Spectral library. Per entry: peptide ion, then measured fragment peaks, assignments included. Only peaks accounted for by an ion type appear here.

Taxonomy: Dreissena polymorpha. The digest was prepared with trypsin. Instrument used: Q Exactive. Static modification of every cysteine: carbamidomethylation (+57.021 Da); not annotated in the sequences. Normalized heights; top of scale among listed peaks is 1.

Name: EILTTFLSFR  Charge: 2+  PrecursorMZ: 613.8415
m/z:86.097 rel:1.000 label:immonium L/I
m/z:102.055 rel:0.064 label:a1
m/z:120.081 rel:0.451 label:immonium F
m/z:158.092 rel:0.036 label:y1-NH3
m/z:173.128 rel:0.245 label:internal LS-CO
m/z:175.119 rel:0.352 label:y1
m/z:183.113 rel:0.085 label:internal LS-H2O
m/z:199.180 rel:0.072 label:internal IL-CO
m/z:201.124 rel:0.132 label:internal LS
m/z:215.139 rel:0.858 label:a2
m/z:225.124 rel:0.084 label:b2-H2O
m/z:227.175 rel:0.061 label:internal IL
m/z:243.133 rel:0.281 label:b2
m/z:338.208 rel:0.034 label:b3-H2O
m/z:409.220 rel:0.134 label:y3
m/z:522.300 rel:0.230 label:y4
m/z:669.374 rel:0.244 label:y5
m/z:770.419 rel:0.360 label:y6
m/z:871.464 rel:0.448 label:y7
m/z:984.552 rel:0.418 label:y8
Confidence: very high

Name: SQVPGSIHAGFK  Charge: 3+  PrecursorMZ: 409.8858
m/z:86.097 rel:1.000 label:immonium L/I
m/z:110.071 rel:0.261 label:immonium H
m/z:120.081 rel:0.261 label:immonium F
m/z:127.087 rel:0.074 label:internal PG-CO
m/z:129.102 rel:0.877 label:y1-H2O
m/z:130.086 rel:0.253 label:y1-NH3
m/z:147.113 rel:0.346 label:y1
m/z:155.081 rel:0.108 label:internal PG
m/z:173.128 rel:0.467 label:internal SI-CO
m/z:183.112 rel:0.078 label:internal SI-H2O
m/z:199.071 rel:0.104 label:b2-NH3
m/z:201.123 rel:0.143 label:internal SI
m/z:216.098 rel:0.702 label:b2
m/z:422.239 rel:0.114 label:y4
m/z:457.247 rel:0.418 label:y9²⁺
m/z:559.297 rel:0.136 label:y5
m/z:759.410 rel:0.116 label:y7
m/z:816.432 rel:0.290 label:y8
Confidence: very high

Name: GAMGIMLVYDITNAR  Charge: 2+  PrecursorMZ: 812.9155
m/z:136.076 rel:0.881 label:immonium Y
m/z:175.119 rel:0.812 label:y1
m/z:317.128 rel:0.318 label:b4
m/z:574.331 rel:0.380 label:y5
m/z:689.367 rel:0.241 label:y6
m/z:852.426 rel:0.969 label:y7
m/z:951.490 rel:0.796 label:y8
m/z:1064.580 rel:0.669 label:y9
m/z:1195.618 rel:1.000 label:y10
Confidence: very high

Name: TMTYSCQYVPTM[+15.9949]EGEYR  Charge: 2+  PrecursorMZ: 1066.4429
m/z:175.119 rel:0.057 label:y1
m/z:205.100 rel:0.098 label:a2
m/z:233.095 rel:0.142 label:b2
m/z:237.123 rel:0.053 label:internal TY-CO
m/z:248.069 rel:0.037 label:internal SC
m/z:265.118 rel:0.044 label:internal TY
m/z:289.096 rel:0.061 label:internal CQ
m/z:316.133 rel:0.147 label:b3-H2O
m/z:334.142 rel:0.134 label:b3
m/z:338.182 rel:0.104 label:y2
m/z:352.148 rel:0.035 label:internal TYS
m/z:376.126 rel:0.054 label:internal SCQ
m/z:479.195 rel:0.039 label:b4-H2O
m/z:524.246 rel:0.112 label:y4
m/z:539.193 rel:0.079 label:internal YSCQ
m/z:566.228 rel:0.038 label:b5-H2O
m/z:653.290 rel:0.051 label:y5
m/z:854.313 rel:0.035 label:b7-H2O
m/z:934.427 rel:1.000 label:y8-CH4SO
m/z:980.412 rel:0.047 label:y8-H2O
m/z:981.396 rel:0.035 label:y8-NH3
m/z:998.424 rel:0.995 label:y8
m/z:1017.380 rel:0.049 label:b8-H2O
m/z:1033.496 rel:0.230 label:y9-CH4SO
m/z:1097.489 rel:0.216 label:y9
m/z:1196.555 rel:0.173 label:y10-CH4SO
m/z:1260.553 rel:0.145 label:y10
m/z:1324.619 rel:0.080 label:y11-CH4SO
m/z:1388.617 rel:0.079 label:y11
m/z:1484.647 rel:0.103 label:y12-CH4SO
m/z:1548.627 rel:0.068 label:y12
m/z:1571.679 rel:0.148 label:y13-CH4SO
m/z:1635.677 rel:0.077 label:y13
m/z:1734.739 rel:0.043 label:y14-CH4SO
Confidence: very high

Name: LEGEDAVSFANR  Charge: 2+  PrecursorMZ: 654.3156
m/z:102.055 rel:0.224 label:immonium E
m/z:120.081 rel:0.358 label:immonium F
m/z:175.119 rel:0.372 label:y1
m/z:187.071 rel:0.129 label:internal EG
m/z:215.139 rel:1.000 label:a2
m/z:243.134 rel:0.499 label:b2
m/z:300.157 rel:0.205 label:b3
m/z:507.270 rel:0.164 label:y4
m/z:594.299 rel:0.758 label:y5
m/z:693.367 rel:0.471 label:y6
m/z:764.407 rel:0.429 label:y7
m/z:879.433 rel:0.468 label:y8
m/z:1008.471 rel:0.114 label:y9
m/z:1065.496 rel:0.924 label:y10
m/z:1194.536 rel:0.126 label:y11
Confidence: very high